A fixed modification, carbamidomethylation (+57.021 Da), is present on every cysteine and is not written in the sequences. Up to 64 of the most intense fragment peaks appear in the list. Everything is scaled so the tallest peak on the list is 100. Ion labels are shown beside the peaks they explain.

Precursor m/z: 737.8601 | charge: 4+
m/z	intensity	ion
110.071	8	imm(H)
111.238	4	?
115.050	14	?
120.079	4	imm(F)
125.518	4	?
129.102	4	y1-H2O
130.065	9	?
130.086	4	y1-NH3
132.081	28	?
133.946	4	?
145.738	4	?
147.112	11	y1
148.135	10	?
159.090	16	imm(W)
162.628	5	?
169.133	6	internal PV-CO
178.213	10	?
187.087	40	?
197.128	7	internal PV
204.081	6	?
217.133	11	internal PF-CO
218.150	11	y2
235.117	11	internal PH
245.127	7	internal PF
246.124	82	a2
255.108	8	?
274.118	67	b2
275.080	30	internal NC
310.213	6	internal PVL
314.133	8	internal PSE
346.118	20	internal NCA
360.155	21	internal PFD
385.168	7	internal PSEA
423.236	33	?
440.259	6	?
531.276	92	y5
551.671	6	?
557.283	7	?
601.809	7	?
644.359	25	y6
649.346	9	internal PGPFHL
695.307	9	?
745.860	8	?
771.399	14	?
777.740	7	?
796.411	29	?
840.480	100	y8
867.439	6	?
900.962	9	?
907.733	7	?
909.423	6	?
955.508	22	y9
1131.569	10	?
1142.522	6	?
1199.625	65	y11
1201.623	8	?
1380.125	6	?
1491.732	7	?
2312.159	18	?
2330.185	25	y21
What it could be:
#1 SWNCAPGPFHLFPHTPFDPVLPSEAK [fairly confident, 90%]
PTMs: only the fixed ones
Theoretical neutral mass: 2947.4116 Da
Neutral mass: 2947.411 Da
Residues the ladder does not order: S1-W2, N3-A5, P6-T15, P16-F17, P19-V20, P22-E24

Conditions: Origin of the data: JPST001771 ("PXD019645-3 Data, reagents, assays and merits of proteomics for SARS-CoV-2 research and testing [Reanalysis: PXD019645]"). Sample details: material: cells. Protease used: trypsin. Tandem mass spectra were obtained on Orbitrap Fusion Lumos.